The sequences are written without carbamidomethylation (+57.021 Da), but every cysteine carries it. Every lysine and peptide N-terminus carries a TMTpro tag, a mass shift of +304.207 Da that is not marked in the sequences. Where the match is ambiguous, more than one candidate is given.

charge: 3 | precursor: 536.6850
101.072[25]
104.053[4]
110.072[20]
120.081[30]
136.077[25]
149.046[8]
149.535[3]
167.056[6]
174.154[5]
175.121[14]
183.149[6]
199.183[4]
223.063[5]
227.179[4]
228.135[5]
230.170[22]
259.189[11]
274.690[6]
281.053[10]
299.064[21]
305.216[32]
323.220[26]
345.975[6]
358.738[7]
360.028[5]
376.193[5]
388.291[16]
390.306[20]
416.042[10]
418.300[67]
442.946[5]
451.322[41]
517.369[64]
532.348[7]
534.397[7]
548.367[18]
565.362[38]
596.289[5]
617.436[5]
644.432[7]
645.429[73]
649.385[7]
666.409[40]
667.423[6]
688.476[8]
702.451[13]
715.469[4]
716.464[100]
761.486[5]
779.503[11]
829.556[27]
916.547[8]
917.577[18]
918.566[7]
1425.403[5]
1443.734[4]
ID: IVQALLTNK - near certain
Chemical formula: C61[13C]14H132N14[15N]4O19
Mass error: +4.0 ppm
Explained intensity: 58%
Bond coverage: 8 of 8
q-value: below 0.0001
Species: Mus musculus
Neutral mass: 1607.033 Da
Residues the ladder does not order: none
Fragment matches: 716.464 (b4); 645.429 (b3); 418.300 (b1); 517.369 (b2); 451.322 (y1); 666.409 (y3); 565.362 (y2); 305.216 (cleaved tag); 829.556 (b5); 101.072 (imm Q); 390.306 (a1); 779.503 (y4); 649.385 (y3-NH3); 228.135 (int. VQ); 617.436 (a3); 761.486 (y4-H2O)

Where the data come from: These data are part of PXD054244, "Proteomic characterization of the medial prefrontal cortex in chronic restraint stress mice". The biological material was derived from Mus musculus. Recorded for this sample: material: medial prefrontal cortex. The proteins underwent trypsin digestion. What were the spectra measured on? Orbitrap Fusion Lumos.